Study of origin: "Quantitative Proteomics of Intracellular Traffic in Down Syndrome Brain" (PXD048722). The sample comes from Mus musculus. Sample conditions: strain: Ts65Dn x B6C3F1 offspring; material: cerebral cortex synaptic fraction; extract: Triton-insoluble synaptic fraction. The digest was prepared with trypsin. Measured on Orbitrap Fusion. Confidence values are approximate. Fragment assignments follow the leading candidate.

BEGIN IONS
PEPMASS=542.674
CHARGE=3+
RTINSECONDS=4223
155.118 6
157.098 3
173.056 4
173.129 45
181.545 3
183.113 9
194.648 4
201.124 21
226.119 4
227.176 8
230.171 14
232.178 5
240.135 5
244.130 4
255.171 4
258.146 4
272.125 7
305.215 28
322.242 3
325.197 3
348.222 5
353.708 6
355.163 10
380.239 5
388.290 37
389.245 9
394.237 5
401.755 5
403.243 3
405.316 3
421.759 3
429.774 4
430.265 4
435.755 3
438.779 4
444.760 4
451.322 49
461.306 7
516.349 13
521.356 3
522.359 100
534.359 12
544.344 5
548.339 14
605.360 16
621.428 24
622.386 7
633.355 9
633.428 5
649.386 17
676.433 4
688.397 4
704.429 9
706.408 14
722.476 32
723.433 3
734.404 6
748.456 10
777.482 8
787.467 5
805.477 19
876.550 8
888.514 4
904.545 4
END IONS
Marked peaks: 451.32 [y1] | 522.36 [y2] | 621.43 [y3] | 722.48 [y4] | 201.12 [b2] | 633.43 [b3] | 748.46 [b4] | 805.48 [b5] | 403.24 [b5++] | 904.55 [b6] | 183.11 [b2-H2O] | 787.47 [b5-H2O] | 394.24 [b5-H2O++] | 173.13 [a2] | 777.48 [a5] | 876.55 [a6] | 157.10 [GV internal] | 173.06 [DG internal] | 240.14 [GVT-H2O internal] | 258.15 [GVT internal] | 272.13 [DGV internal] | 516.35 [TK(tmtpro)-H2O internal] | 534.36 [TK(tmtpro) internal] | 548.34 [K(tmtpro)D internal] | 605.36 [K(tmtpro)DG internal] | 649.39 [TK(tmtpro)D internal] | 704.43 [K(tmtpro)DGV internal] | 706.41 [TK(tmtpro)DG internal] | 305.22 [intact tag]
Peptide call: VTK(tmtpro)DGVTVAK(tmtpro)
Estimated confidence: 0.99
Modified residues: a TMTpro tag on K3 and a TMTpro tag on K10; Molecular formula: C60[13C]14H130N14[15N]4O21; Backbone bonds with an ion: 8 of 9; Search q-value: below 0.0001; Protein: 60 kDa heat shock protein, mitochondrial (Hspd1, P63038); Position in protein: 73-82; Taxon: Mus musculus